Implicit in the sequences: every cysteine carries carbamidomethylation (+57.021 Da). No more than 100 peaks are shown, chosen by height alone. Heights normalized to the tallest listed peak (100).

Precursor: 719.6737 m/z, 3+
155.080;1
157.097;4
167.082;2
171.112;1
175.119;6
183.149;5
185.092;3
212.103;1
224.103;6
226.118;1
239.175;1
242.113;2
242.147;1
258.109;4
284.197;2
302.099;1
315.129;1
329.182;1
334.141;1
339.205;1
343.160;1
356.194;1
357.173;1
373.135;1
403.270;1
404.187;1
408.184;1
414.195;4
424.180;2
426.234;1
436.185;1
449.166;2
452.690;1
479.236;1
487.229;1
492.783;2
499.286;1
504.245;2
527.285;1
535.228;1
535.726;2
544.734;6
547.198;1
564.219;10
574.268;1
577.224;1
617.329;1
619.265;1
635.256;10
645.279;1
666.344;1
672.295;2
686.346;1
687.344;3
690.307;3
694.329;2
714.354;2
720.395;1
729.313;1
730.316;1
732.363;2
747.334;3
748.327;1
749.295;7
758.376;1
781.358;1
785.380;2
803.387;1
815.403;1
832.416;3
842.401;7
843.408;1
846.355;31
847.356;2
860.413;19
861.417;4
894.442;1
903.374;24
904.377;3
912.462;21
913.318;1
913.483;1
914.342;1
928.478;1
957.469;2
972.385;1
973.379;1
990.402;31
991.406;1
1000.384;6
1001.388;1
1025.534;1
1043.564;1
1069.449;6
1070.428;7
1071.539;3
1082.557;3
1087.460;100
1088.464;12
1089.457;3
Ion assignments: 175.119 = y1; 404.187 = y3; 564.219 = y4; 635.256 = y5; 749.295 = y6; 846.355 = y7; 903.374 = y8; 990.402 = y9; 1087.460 = y10; 171.112 = b2; 284.197 = b3; 617.329 = b6; 732.363 = b7; 803.387 = b8; 860.413 = b9; 957.469 = b10; 547.198 = y4-NH3; 972.385 = y9-H2O; 1069.449 = y10-H2O; 1070.428 = y10-NH3; 535.228 = y10-H2O²⁺; 535.726 = y10-NH3²⁺; 714.354 = b7-H2O; 785.380 = b8-H2O; 842.401 = b9-H2O; 832.416 = a9; 155.080 = internal GP; 157.097 = internal PS-CO; 167.082 = internal PS-H2O; 185.092 = internal PS; 212.103 = internal PN; 224.103 = internal PSG-H2O; 226.118 = internal AGP; 242.113 = internal PSG; 302.099 = internal GED; 334.141 = internal FGE; 339.205 = internal AGPI; 373.135 = internal GEDA; 449.166 = internal FGED; 843.408 = b9-H2O M+1; 847.356 = y7 M+1; 861.417 = b9 M+1; 904.377 = y8 M+1; 991.406 = y9 M+1; 1088.464 = y10 M+1
Possible peptides:
- IGIFGEDAGPIPSGPNACNDR, probability 99%
Formula: C91H141N27O32S | Error: +1.7 ppm | Protein's organism: Sordaria macrospora | Precursor neutral mass: 2155.999 Da | Residues whose order the peaks leave open: I1-G2, F4-E6, N19-D20

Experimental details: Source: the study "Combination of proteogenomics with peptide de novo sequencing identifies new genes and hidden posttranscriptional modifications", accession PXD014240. The sample comes from Sordaria macrospora. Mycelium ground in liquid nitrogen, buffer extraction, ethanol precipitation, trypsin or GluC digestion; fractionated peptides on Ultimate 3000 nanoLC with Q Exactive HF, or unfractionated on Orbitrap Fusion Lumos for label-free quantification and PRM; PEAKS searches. Recorded for this sample: strain: R19027 (wild type); genotype: wild type; genome: PRJNA391581; material: mycelium; time: 7 days; medium: BMM liquid medium; method: trypsin digestion, pH 8. enzyme=trypsin.